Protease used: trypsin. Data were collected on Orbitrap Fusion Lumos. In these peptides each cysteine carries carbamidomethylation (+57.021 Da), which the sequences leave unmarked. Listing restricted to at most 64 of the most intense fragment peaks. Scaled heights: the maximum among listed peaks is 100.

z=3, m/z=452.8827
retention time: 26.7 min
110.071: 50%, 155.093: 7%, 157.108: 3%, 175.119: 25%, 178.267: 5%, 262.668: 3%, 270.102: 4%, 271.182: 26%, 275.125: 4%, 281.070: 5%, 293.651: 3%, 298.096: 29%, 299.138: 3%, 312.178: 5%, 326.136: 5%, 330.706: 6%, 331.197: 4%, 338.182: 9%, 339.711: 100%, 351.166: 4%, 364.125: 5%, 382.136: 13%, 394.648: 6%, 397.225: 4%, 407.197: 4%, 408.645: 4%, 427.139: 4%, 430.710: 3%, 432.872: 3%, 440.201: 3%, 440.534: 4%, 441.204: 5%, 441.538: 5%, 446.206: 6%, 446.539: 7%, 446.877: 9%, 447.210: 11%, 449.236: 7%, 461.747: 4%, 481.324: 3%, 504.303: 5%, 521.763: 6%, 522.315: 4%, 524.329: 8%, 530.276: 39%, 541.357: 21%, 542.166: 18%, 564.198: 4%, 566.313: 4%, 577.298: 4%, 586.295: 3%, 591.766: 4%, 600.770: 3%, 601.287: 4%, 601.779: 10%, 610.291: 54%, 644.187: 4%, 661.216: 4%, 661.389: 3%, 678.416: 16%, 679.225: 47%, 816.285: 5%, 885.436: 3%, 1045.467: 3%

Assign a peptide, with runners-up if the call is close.
HCHEDHPIRR
How sure: firm

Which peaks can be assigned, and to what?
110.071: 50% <imm H>, 155.093: 7% <?>, 157.108: 3% <y1-H2O>, 175.119: 25% <y1>, 178.267: 5% <?>, 262.668: 3% <y4-NH3²⁺>, 270.102: 4% <a2>, 271.182: 26% <y4²⁺>, 275.125: 4% <?>, 281.070: 5% <?>, 293.651: 3% <?>, 298.096: 29% <b2>, 299.138: 3% <?>, 312.178: 5% <?>, 326.136: 5% <?>, 330.706: 6% <?>, 331.197: 4% <y5-NH3²⁺>, 338.182: 9% <?>, 339.711: 100% <y5²⁺>, 351.166: 4% <?>, 364.125: 5% <HED-H2O internal>, 382.136: 13% <HED internal>, 394.648: 6% <?>, 397.225: 4% <y6²⁺>, 407.197: 4% <y9³⁺>, 408.645: 4% <b6²⁺>, 427.139: 4% <CHE internal>, 430.710: 3% <?>, 432.872: 3% <?>, 440.201: 3% <?>, 440.534: 4% <?>, 441.204: 5% <?>, 441.538: 5% <?>, 446.206: 6% <?>, 446.539: 7% <?>, 446.877: 9% <prec-H2O³⁺>, 447.210: 11% <prec-NH3³⁺>, 449.236: 7% <?>, 461.747: 4% <y7²⁺>, 481.324: 3% <?>, 504.303: 5% <HPIR internal>, 521.763: 6% <y8-NH3²⁺>, 522.315: 4% <?>, 524.329: 8% <y4-NH3>, 530.276: 39% <y8²⁺>, 541.357: 21% <y4>, 542.166: 18% <CHED internal>, 564.198: 4% <b4>, 566.313: 4% <?>, 577.298: 4% <?>, 586.295: 3% <?>, 591.766: 4% <b9²⁺>, 600.770: 3% <?>, 601.287: 4% <y9-H2O²⁺>, 601.779: 10% <y9-NH3²⁺>, 610.291: 54% <y9²⁺>, 644.187: 4% <?>, 661.216: 4% <b5-H2O>, 661.389: 3% <y5-NH3>, 678.416: 16% <y5>, 679.225: 47% <b5>, 816.285: 5% <b6>, 885.436: 3% <?>, 1045.467: 3% <?>